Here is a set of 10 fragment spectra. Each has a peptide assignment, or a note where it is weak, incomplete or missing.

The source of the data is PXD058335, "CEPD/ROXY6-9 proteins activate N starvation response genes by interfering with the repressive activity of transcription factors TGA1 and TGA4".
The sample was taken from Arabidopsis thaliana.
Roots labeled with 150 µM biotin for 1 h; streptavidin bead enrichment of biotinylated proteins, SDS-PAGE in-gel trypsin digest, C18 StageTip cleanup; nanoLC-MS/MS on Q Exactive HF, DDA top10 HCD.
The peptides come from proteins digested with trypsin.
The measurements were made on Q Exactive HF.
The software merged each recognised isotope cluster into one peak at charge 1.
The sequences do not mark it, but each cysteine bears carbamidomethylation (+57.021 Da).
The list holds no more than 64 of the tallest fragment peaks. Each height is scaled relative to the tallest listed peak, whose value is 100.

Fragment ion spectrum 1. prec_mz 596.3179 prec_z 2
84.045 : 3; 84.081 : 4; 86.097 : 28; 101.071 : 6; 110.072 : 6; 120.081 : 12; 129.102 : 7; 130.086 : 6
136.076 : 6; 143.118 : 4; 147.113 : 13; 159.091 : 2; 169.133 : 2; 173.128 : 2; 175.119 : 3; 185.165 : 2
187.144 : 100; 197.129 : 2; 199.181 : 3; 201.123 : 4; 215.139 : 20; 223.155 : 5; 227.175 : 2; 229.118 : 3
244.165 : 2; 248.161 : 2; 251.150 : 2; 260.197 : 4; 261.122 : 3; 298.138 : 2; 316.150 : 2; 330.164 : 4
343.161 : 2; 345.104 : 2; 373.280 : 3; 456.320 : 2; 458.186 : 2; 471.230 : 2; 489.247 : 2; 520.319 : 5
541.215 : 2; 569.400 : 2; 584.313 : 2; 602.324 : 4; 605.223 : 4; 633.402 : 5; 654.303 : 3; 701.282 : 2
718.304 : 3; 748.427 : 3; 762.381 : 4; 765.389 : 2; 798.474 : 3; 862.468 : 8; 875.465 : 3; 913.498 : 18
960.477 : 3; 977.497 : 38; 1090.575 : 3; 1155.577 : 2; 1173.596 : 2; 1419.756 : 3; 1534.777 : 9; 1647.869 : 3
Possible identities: none found

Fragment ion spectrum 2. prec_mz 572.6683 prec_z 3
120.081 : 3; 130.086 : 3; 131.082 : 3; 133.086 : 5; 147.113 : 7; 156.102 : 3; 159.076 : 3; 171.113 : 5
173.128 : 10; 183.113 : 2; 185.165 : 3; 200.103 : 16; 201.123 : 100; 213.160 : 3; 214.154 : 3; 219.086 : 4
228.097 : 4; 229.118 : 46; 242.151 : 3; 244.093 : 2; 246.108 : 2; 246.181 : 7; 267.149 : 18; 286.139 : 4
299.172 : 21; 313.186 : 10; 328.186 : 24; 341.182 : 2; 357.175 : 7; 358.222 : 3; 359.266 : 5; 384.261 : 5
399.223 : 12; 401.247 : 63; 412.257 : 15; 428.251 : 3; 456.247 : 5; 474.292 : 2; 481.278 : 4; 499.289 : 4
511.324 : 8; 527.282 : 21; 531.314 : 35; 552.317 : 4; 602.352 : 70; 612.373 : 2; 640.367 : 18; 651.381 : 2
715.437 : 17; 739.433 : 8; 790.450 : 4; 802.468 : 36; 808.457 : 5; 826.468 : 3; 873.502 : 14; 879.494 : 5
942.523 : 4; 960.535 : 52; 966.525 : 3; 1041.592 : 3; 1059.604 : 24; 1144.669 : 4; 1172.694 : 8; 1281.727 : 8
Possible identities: no reliable match

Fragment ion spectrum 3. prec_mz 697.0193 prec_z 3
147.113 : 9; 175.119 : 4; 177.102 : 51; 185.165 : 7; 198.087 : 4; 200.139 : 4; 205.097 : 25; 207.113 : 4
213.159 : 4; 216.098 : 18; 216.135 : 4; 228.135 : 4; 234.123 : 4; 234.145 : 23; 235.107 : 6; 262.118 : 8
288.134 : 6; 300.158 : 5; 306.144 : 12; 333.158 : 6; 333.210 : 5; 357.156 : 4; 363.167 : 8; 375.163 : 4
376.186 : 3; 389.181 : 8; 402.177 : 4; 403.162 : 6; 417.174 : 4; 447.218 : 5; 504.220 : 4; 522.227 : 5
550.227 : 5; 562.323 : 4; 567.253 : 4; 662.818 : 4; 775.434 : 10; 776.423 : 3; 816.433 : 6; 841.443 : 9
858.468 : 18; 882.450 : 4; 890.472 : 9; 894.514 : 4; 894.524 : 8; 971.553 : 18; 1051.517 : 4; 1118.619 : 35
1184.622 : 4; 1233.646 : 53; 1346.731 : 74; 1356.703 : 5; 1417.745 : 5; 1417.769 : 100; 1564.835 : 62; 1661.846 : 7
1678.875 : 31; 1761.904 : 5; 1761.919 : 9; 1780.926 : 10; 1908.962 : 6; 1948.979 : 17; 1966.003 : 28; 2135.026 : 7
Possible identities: unknown

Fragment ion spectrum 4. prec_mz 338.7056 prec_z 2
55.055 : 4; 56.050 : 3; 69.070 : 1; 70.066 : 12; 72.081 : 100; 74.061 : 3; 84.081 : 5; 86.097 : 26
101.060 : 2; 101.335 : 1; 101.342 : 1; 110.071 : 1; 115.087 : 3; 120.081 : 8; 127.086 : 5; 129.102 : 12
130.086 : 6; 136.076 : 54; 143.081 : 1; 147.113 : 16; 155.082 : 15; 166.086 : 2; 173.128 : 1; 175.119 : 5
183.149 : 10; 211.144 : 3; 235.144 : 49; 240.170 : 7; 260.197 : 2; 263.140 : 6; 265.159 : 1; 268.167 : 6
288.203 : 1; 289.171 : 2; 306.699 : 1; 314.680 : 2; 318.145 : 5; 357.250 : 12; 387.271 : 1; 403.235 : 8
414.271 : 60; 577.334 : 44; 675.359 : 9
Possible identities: no reliable match

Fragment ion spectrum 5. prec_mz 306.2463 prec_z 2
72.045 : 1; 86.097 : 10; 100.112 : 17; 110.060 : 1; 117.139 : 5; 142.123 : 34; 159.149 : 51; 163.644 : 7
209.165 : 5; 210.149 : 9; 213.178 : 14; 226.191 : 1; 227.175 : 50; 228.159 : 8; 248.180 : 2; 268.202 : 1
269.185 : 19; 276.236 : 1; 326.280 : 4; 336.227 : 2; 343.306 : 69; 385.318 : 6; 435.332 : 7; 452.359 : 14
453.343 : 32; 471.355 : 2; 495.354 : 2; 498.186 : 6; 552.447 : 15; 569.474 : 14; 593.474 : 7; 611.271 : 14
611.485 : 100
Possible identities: not identified

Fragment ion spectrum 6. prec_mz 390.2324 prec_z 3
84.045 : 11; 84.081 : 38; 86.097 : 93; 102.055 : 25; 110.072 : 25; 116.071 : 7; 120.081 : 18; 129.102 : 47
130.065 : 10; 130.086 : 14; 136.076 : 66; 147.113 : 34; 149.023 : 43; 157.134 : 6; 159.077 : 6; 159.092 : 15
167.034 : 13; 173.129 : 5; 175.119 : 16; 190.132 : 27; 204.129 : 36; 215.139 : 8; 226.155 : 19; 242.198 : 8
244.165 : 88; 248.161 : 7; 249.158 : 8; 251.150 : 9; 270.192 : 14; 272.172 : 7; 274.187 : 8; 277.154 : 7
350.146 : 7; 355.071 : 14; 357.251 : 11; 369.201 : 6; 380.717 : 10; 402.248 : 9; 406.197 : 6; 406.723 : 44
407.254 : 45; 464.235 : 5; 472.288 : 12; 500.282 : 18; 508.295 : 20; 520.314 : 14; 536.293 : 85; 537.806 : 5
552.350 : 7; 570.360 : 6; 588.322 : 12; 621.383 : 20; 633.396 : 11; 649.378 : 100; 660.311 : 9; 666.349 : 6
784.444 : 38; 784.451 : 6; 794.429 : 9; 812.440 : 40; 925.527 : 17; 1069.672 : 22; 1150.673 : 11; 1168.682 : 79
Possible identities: unidentified

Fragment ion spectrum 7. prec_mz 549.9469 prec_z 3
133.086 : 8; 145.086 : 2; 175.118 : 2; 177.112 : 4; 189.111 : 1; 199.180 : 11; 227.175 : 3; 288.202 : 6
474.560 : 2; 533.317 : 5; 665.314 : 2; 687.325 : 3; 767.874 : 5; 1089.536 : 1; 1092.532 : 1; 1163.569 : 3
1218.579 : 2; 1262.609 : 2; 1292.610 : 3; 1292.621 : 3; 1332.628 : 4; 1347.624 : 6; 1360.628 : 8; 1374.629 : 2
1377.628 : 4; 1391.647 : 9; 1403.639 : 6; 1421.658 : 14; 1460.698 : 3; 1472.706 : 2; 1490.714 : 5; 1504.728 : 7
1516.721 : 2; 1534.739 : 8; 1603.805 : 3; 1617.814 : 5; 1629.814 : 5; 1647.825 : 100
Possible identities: unidentified

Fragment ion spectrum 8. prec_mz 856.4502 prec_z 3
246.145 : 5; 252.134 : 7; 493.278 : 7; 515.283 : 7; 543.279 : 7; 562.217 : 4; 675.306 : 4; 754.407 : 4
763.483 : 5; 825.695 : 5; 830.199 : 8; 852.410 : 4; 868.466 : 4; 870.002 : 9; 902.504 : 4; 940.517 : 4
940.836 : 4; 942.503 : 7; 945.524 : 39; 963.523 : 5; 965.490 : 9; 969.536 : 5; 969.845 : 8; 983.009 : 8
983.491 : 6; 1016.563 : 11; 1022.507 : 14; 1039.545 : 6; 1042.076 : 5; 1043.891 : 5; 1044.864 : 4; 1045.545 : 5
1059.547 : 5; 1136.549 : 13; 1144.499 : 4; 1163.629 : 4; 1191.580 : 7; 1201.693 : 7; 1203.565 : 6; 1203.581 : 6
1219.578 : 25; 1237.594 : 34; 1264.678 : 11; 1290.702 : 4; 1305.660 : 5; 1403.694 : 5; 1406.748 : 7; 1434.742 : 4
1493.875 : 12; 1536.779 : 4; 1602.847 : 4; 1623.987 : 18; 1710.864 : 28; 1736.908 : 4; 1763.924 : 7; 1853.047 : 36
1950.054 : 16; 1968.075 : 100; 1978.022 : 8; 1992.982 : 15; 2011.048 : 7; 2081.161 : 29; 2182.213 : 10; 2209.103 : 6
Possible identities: no peptide assigned

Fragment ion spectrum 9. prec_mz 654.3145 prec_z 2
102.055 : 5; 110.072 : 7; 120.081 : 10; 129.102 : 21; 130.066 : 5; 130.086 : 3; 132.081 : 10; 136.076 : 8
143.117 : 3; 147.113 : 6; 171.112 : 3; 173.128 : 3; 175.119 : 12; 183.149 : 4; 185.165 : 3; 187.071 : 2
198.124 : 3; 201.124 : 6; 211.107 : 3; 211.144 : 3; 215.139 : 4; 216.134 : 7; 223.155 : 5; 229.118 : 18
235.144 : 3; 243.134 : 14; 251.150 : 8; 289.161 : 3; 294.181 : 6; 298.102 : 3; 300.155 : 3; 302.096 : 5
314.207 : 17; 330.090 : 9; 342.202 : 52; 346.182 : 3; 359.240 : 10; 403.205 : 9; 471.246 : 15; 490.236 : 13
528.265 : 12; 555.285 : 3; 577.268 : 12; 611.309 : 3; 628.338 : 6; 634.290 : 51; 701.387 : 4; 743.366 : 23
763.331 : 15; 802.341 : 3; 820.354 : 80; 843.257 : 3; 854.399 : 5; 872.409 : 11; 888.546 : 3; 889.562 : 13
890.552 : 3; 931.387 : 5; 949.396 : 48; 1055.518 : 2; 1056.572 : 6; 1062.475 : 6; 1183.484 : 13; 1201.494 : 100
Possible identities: no confident match

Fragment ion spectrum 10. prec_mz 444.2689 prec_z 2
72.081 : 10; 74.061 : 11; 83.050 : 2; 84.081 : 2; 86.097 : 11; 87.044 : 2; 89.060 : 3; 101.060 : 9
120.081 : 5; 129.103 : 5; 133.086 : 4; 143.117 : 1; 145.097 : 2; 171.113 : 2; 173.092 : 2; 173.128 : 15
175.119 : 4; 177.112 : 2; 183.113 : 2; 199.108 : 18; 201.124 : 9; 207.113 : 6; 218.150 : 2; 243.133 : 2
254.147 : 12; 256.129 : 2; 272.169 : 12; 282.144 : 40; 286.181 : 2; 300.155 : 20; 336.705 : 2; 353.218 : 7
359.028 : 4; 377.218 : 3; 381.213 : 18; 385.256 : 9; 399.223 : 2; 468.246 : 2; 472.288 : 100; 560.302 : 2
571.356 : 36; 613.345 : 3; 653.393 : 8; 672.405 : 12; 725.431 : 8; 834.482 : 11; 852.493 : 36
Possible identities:
1. SKTVSLPR - 90%
Monoisotopic mass: 886.5236 Da
Explained intensity: 58%
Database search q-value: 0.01
What each peak is:
72.081: V immonium
74.061: T immonium
84.081: K-17 immonium
86.097: L/I immonium
173.128: internal TV-28
175.119: y1
183.113: internal TV-18
199.108: b2-17
201.124: internal TV
272.169: y2
286.181: y5^2
300.155: b3-17
336.705: y6^2
385.256: y3
399.223: b4-17
472.288: y4
571.356: y5
672.405: y6